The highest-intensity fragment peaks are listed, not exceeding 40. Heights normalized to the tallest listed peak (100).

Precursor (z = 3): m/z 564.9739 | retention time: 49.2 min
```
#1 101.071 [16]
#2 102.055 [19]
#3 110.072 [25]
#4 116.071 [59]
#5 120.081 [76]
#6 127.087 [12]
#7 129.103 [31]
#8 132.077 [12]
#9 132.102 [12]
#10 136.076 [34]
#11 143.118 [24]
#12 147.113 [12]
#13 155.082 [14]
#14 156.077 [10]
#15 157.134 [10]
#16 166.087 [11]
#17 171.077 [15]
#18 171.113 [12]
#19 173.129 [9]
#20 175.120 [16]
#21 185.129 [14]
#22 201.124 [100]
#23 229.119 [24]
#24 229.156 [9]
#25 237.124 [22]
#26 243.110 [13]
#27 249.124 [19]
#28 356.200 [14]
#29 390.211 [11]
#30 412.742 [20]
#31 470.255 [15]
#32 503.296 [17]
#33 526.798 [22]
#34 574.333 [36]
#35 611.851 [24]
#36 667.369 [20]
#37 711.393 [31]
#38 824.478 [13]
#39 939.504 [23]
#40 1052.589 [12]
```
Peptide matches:
1. N(+0.98)LNQGLLDLHALGSAR - very likely
Modifications: deamidation on N1 | Molecular formula: C72H121N23O24 | Theoretical neutral mass: 1691.8955 Da | Intensity explained: 58% | Bond coverage: 10 of 15 | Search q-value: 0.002 | Precursor neutral mass: 1691.900 Da | Order taken from the database: N1-L2, N3-Q4, G5-L6, G13-A15
Peak assignments:
- y1, 175.120
- y4, 390.211
- y5, 503.296
- y6, 574.333
- y7, 711.393
- y7++, 356.200
- y8, 824.478
- y8++, 412.742
- y9, 939.504
- y9++, 470.255
- y10, 1052.589
- y10++, 526.798
- y12++, 611.851
- b2, 229.119
- y13-NH3++, 667.369
- a2, 201.124
- internal GL-CO, 143.118
- internal AL-CO, 157.134
- internal GL, 171.113
- internal AL, 185.129
- internal NQ, 243.110
- immonium Q, 101.071
- immonium H, 110.072

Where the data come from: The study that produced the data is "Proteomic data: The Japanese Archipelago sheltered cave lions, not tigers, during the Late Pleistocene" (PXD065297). Large felid subfossils from the Japanese Archipelago, long assumed to be tigers, were examined by ancient DNA, palaeoproteomics and radiocarbon dating to resolve their identity. Palaeoproteomics checked ancient bone peptides for lion- or tiger-diagnostic variants, using reference proteomes generated from bones of a modern museum lion and tiger; these runs are the modern reference specimens. Modern bone powder (20 mg) incubated in 50 mM ammonium bicarbonate at 65 °C, BCA-quantified, 20 µg digested overnight with trypsin, C18 StageTip cleanup; nanoLC C18 15 cm column, 77-min gradient, Orbitrap DDA. Recorded for this sample: organism: Panthera tigris; material: bone; setting: modern museum specimen; extract: ammonium bicarbonate extraction, trypsin digestion. Proteins were digested with trypsin. Mass spectrometer: Orbitrap Exploris 480. Fragmentation method: HCD.